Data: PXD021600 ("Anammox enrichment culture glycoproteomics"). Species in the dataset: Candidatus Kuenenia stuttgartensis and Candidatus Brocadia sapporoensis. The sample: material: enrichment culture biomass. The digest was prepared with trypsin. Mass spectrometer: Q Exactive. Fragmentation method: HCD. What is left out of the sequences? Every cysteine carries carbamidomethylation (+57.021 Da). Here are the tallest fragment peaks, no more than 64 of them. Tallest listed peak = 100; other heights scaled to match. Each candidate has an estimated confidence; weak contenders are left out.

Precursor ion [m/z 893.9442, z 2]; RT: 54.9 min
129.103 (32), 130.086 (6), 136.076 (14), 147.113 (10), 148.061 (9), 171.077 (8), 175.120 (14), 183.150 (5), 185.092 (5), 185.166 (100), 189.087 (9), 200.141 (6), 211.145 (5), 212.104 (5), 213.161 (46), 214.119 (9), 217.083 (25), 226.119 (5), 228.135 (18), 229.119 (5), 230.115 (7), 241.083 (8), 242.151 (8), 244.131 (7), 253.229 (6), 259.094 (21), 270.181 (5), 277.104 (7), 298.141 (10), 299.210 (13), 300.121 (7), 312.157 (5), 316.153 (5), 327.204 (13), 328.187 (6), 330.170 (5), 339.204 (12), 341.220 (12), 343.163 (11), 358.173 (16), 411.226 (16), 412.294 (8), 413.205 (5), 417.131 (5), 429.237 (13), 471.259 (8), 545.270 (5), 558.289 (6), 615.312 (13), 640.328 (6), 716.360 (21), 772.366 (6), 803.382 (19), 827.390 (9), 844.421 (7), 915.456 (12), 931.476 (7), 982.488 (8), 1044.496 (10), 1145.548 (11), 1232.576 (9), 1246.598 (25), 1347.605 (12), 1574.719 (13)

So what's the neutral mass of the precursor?
The expression (m/z − 1.00728) × 2 evaluates to 1785.874 Da.

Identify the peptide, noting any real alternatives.
LVGGIDGEDKPLQTSEE, probability 0.99

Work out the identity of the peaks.
148.061 -> y1 +E | 277.104 -> y2 +E | 803.382 -> y7 | 931.476 -> y8 +K | 1232.576 -> y11 +GED | 1347.605 -> y12 +D | 1574.719 -> y15 +GGI | 213.161 -> b2 +LV | 270.181 -> b3 +G | 327.204 -> b4 +G | 259.094 -> y2-H2O | 185.166 -> a2 | 299.210 -> a4 | 214.119 -> VGG internal | 228.135 -> GGI internal | 339.204 -> PLQ internal | 343.163 -> GGID internal

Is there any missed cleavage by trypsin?
None were missed.

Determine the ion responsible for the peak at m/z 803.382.
The peak at m/z 803.382 comes from y7, that is, the last 7 residues (PLQTSEE), charge 1+.